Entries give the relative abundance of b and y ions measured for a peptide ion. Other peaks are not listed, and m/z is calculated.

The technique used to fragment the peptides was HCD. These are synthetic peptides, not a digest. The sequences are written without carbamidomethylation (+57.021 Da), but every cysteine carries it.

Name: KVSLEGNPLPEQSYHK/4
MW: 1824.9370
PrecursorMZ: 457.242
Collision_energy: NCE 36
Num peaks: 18
147.113 38 y1
228.171 15 b2
284.172 37 y2
315.203 11 b3
413.227 3 b8++
428.287 38 b4
444.714 88 y7++
447.235 20 y3
501.256 12 y8++
534.267 26 y4
549.783 5 y9++
557.329 15 b5
614.351 25 b6
662.326 19 y5
728.394 38 b7
791.368 30 y6
888.421 100 y7
1001.505 3 y8

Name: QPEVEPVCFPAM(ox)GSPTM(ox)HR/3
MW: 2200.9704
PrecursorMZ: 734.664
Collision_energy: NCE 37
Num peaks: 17
175.119 66 y1
312.178 28 y2
329.160 34 y5++
355.161 13 b3
474.705 8 y8++
558.750 46 y10++
583.272 38 b5
632.284 10 y11++
657.314 100 y5
680.325 28 b6
744.346 12 y6
779.393 13 b7
801.367 80 y7
948.403 23 y8
1019.440 14 y9
1086.492 10 b9
1116.492 41 y10

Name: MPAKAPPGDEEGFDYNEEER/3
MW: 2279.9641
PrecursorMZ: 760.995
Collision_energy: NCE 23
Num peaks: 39
175.119 10 y1
229.101 7 b2
300.138 4 b3
304.162 11 y2
420.180 7 y6++
428.233 11 b4
433.204 24 y3
433.215 24 b9++
497.737 28 b10++
499.270 22 b5
551.228 24 y8++
562.247 77 y4
562.258 77 b11++
579.739 21 y9++
590.769 62 b12++
596.323 4 b6
644.260 12 y10++
664.303 64 b13++
676.290 44 y5
708.781 3 y11++
721.816 70 b14++
803.348 25 b15++
839.353 59 y6
843.332 9 y14++
860.370 12 b16++
865.424 11 b9
891.858 30 y15++
924.891 11 b17++
927.377 10 y16++
954.380 100 y7
989.412 8 b18++
994.466 22 b10
1026.943 20 y18++
1075.469 55 y19++
1101.448 24 y8
1123.509 24 b11
1158.470 56 y9
1180.530 13 b12
1287.512 11 y10

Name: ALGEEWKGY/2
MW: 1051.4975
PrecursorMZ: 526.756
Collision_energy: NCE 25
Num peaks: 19
182.081 6 y1
185.128 32 b2
239.103 5 y2
242.150 5 b3
341.663 1 y5++
367.198 7 y3
371.193 4 b4
406.185 1 y6++
434.695 3 y7++
491.237 12 y8++
500.235 2 b5
553.277 12 y4
682.320 15 y5
686.314 2 b6
811.362 7 y6
814.409 2 b7
868.384 100 y7
871.431 4 b8
981.468 3 y8

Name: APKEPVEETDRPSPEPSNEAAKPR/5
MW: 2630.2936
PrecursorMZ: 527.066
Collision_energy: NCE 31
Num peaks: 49
169.097 5 b2
175.119 2 y1
236.156 1 y4++
262.147 11 b5++
271.674 6 y5++
272.172 14 y2
297.192 5 b3
311.682 4 b6++
323.842 11 y9+++
336.195 2 y6++
376.203 7 b7++
393.217 9 y7++
399.207 5 y11+++
400.267 7 y3
426.235 17 b4
436.733 4 y8++
440.724 2 b8++
471.304 19 y4
485.259 100 y9++
512.602 3 y14+++
523.287 24 b5
542.341 22 y5
549.781 2 y10++
550.945 8 y15+++
584.627 32 y16+++
598.307 9 y11++
616.299 4 b17+++
622.356 13 b6
626.812 2 b11++
627.641 38 y17+++
641.823 5 y12++
670.656 40 y18+++
675.338 1 b12++
690.349 4 y13++
697.327 2 b19+++
703.678 3 y19+++
718.854 11 b13++
736.029 13 y20+++
751.398 5 b7
768.400 3 y14++
779.044 1 y21+++
785.426 9 y7
831.902 4 b15++
872.458 8 y8
876.437 5 y16++
880.429 2 b16++
940.958 1 y17++
969.511 11 y9
1005.480 2 y18++

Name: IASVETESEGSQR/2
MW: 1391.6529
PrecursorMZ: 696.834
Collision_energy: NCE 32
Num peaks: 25
175.119 9 y1
185.128 57 b2
272.160 39 b3
303.178 4 y2
332.156 1 y6++
371.229 4 b4
390.210 6 y3
396.678 1 y7++
447.231 40 y4
500.271 3 b5
511.723 2 y9++
561.257 1 y10++
576.274 17 y5
601.319 1 b6
604.773 1 y11++
640.292 1 y12++
663.306 61 y6
730.362 1 b7
792.348 40 y7
893.396 95 y8
1022.439 100 y9
1121.507 22 y10
1208.539 45 y11
1218.548 1 b12
1279.576 15 y12

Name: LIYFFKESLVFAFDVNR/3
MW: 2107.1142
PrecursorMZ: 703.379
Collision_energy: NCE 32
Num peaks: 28
175.119 14 y1
227.175 40 b2
289.162 6 y2
325.666 3 y5++
388.230 32 y3
390.239 11 b3
434.719 3 y7++
503.257 37 y4
537.307 4 b4
650.326 98 y5
684.376 5 b5
694.387 7 b11++
712.880 7 y12++
721.363 82 y6
786.414 8 y13++
859.949 6 y14++
868.431 100 y7
941.480 23 y15++
967.500 25 y8
967.509 25 b16++
998.022 3 y16++
1028.545 14 b8
1080.584 7 y9
1141.629 14 b9
1167.616 14 y10
1240.698 13 b10
1296.658 12 y11
1424.753 3 y12

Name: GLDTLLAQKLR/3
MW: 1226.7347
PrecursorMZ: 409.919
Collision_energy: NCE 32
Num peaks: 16
171.113 22 b2
175.119 17 y1
272.682 1 y4++
286.140 4 b3
288.203 10 y2
308.200 10 y5++
364.742 22 y6++
387.187 1 b4
416.298 14 y3
421.285 14 y7++
471.808 8 y8++
529.322 16 y9++
544.357 28 y4
615.394 100 y5
728.478 68 y6
841.562 17 y7

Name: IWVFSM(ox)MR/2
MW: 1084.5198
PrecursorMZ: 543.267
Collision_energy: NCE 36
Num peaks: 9
175.119 23 y1
300.171 87 b2
306.159 9 y2
399.239 1 b3
453.195 2 y3
540.227 28 y4
687.295 85 y5
786.364 100 y6
972.443 12 y7

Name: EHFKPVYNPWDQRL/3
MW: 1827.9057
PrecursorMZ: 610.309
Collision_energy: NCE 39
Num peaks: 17
132.102 4 y1
267.109 49 b2
288.203 4 y2
369.700 1 b6++
407.714 15 y6++
414.177 31 b3
416.262 100 y3
531.289 33 y4
542.272 5 b4
717.368 36 y5
738.393 5 b6
814.421 77 y6
901.457 3 b7
928.464 9 y7
1091.527 5 y8
1190.595 1 y9
1287.648 4 y10

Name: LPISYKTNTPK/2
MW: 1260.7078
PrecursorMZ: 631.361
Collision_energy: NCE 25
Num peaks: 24
147.113 2 y1
211.144 19 b2
244.166 14 y2
324.228 7 b3
345.213 2 y3
411.260 4 b4
459.256 1 y4
459.258 1 b8++
469.751 4 y8++
509.782 1 b9++
526.293 13 y9++
558.308 2 b10++
560.304 6 y5
574.324 2 b5
574.819 100 y10++
688.399 8 y6
702.419 3 b6
803.466 1 b7
851.462 10 y7
917.509 1 b8
938.494 27 y8
1018.557 7 b9
1051.578 18 y9
1148.631 4 y10

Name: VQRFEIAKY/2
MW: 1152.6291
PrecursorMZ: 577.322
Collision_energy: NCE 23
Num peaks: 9
182.081 27 y1
310.176 17 y2
381.213 7 y3
422.737 4 b7++
486.785 38 b8++
494.297 5 y4
660.346 12 b5
773.430 34 b6
844.468 100 b7

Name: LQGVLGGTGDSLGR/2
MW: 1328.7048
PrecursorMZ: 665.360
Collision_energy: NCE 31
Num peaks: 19
175.119 2 y1
232.140 3 y2
242.150 46 b2
299.171 37 b3
345.224 1 y3
398.240 19 b4
432.257 15 y4
466.743 3 y10++
511.324 3 b5
547.283 1 y5
604.305 7 y6
608.818 3 y13++
705.353 7 y7
762.374 20 y8
819.396 95 y9
932.480 100 y10
1031.548 8 y11
1088.569 67 y12
1216.628 1 y13